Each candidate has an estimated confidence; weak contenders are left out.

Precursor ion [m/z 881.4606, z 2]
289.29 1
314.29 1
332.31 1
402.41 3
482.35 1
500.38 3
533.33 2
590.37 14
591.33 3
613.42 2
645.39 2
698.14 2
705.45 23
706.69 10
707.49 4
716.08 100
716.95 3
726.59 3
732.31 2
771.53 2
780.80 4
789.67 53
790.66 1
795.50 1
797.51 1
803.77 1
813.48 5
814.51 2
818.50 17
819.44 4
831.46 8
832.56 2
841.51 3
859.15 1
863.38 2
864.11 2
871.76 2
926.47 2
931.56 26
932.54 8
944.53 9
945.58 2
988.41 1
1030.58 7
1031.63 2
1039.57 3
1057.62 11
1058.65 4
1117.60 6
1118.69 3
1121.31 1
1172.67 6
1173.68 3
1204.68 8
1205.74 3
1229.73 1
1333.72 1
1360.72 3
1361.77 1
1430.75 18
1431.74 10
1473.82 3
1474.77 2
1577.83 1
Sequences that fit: {"ALFPESSVLIDGMLNR": "almost certain, 99%"}
Precursor mass error: -3.7 ppm | Explained intensity: 86% | Bond coverage: 12 of 15
Assigned peaks:
289.29 1 unknown
314.29 1 unknown
332.31 1 unknown
402.41 3 y3
482.35 1 unknown
500.38 3 unknown
533.33 2 y4
590.37 14 y5
591.33 3 y5 isotope
613.42 2 unknown
645.39 2 b6
698.14 2 unknown
705.45 23 y6
706.69 10 unknown
707.49 4 unknown
716.08 100 y13++
716.95 3 unknown
726.59 3 unknown
732.31 2 unknown
771.53 2 unknown
780.80 4 unknown
789.67 53 y14++
790.66 1 unknown
795.50 1 unknown
797.51 1 unknown
803.77 1 unknown
813.48 5 b8-H2O
814.51 2 b8-H2O isotope
818.50 17 y7
819.44 4 y7 isotope
831.46 8 b8
832.56 2 b8 isotope
841.51 3 unknown
859.15 1 unknown
863.38 2 unknown
864.11 2 unknown
871.76 2 unknown
926.47 2 unknown
931.56 26 y8
932.54 8 y8 isotope
944.53 9 b9
945.58 2 b9 isotope
988.41 1 unknown
1030.58 7 y9
1031.63 2 y9 isotope
1039.57 3 b10-H2O
1057.62 11 b10
1058.65 4 b10 isotope
1117.60 6 y10
1118.69 3 y10 isotope
1121.31 1 unknown
1172.67 6 b11
1173.68 3 b11 isotope
1204.68 8 y11
1205.74 3 y11 isotope
1229.73 1 b12
1333.72 1 unknown
1360.72 3 b13
1361.77 1 b13 isotope
1430.75 18 y13
1431.74 10 y13 isotope
1473.82 3 b14
1474.77 2 b14 isotope
1577.83 1 unknown

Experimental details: Organisms in this study: Bathymodiolus thermophilus and Bathymodiolus azoricus. Experimental condition: material: gill tissue. The digesting enzyme was trypsin. Fragment tolerance: 0.5 m/z.